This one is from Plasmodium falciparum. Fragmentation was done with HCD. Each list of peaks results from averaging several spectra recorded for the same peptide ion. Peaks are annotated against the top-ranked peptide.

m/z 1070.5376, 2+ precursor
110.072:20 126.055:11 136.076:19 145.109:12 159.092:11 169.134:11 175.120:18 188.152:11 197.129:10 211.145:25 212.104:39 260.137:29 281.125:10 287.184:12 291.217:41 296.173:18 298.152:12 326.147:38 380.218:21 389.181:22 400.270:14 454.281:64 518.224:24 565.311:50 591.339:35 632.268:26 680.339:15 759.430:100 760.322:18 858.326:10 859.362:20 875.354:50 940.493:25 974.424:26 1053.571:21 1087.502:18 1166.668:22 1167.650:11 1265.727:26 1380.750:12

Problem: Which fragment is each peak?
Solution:
| m/z | ion |
|---|---|
| 175.120 | y1 |
| 565.311 | y4 |
| 680.339 | y5 |
| 940.493 | y7 |
| 1053.571 | y8 |
| 1166.668 | y9 |
| 1265.727 | y10 |
| 1380.750 | y11 |
| 260.137 | b1 |
| 389.181 | b2 |
| 518.224 | b3 |
| 632.268 | b4 |
| 760.322 | b5 |
| 875.354 | b6 |
| 974.424 | b7 |
| 1087.502 | b8 |
| 858.326 | b6-NH3 |
| 136.076 | immonium Y |
| 145.109 | whole tag |

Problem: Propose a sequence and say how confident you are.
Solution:
- (+144.10)-DEENQDVLLFIDNIYR 0.99

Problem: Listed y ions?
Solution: y1, y4, y5, y7, y8, y9, y10 and y11.

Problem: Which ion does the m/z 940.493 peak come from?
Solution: The ion observed at m/z 940.493 is y7. It represents the last 7 residues (FIDNIYR), charge 1+.